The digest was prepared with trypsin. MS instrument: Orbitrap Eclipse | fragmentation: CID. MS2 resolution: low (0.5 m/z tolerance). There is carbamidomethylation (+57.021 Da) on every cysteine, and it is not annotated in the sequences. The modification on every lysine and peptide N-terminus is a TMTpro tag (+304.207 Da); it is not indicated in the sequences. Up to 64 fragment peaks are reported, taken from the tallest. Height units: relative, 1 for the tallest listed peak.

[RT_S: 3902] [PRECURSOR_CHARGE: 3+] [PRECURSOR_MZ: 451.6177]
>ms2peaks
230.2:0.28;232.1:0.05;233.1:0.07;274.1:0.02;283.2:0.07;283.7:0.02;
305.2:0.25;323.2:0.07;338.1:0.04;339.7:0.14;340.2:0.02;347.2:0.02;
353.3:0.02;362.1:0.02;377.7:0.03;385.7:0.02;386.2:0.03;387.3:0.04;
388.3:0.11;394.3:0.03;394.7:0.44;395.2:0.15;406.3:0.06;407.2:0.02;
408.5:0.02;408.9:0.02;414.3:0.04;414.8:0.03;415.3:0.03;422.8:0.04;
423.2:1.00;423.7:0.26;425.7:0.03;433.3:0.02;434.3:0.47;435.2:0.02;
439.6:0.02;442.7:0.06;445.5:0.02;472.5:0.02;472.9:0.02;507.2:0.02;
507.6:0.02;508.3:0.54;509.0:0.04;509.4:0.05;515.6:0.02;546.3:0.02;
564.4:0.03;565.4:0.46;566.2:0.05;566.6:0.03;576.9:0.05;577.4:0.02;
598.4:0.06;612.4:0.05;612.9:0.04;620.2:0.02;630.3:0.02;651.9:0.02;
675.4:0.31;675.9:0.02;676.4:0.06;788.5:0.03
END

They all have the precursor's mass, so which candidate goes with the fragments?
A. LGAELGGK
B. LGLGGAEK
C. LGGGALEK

A = LGAELGGK. b and y ions that find a matching peak: 8 for A, 2 for B and 2 for C.

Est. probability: 98%
Interpreted peaks: y4++ 339.7 | b5++ 394.7 | b6++ 423.2 | y1-NH3 434.3 | y1-NH3 iso1 435.2 | y2 508.3 | b3 546.3 | y3 565.4 | y3 iso1 566.2 | b4 675.4 | b5 788.5